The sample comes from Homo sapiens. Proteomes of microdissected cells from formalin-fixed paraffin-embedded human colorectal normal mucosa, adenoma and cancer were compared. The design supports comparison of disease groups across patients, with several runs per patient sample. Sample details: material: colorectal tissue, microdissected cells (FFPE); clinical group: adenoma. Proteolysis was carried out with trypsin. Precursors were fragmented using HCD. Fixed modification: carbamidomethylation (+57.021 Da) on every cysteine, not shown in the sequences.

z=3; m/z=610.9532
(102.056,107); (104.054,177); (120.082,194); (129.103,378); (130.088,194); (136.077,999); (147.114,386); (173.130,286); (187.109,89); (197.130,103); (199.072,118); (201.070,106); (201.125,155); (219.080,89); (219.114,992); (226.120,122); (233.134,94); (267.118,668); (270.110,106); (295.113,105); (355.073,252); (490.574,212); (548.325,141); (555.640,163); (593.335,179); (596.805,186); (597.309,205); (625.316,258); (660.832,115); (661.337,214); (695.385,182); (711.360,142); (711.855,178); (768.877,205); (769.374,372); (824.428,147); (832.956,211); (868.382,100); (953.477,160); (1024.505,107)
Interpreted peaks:
* 147.114 = y1 +K
* 548.325 = y5
* 695.385 = y6 +F
* 824.428 = y7 +E
* 953.477 = y8 +E
* 1024.505 = y9 +A
* 596.805 = y11++ +PA
* 625.316 = y12++ +G
* 660.832 = y13++ +A
* 711.360 = y14++ +T
* 768.877 = y15++ +D
* 295.113 = b2 +YM
* 129.103 = y1-H2O
* 130.088 = y1-NH3
* 201.125 = y2-NH3
* 267.118 = a2
* 226.120 = internal AGP
* 102.056 = imm E
* 104.054 = imm M
* 120.082 = imm F
* 136.077 = imm Y
* 597.309 = y11++ isotope
* 711.855 = y14++ isotope
* 769.374 = y15++ isotope
ID: YMDTAGPAAEEFSSRAK
ID confidence: 99%
Modifications: none; Chemical formula: C78H119N21O28S; Explained intensity: 64%; Cleavages seen: 11 of 16; Species: Homo sapiens; Observed mass: 1829.838 Da; Order taken from the database: Y1-M2, P7-A8, S13-A16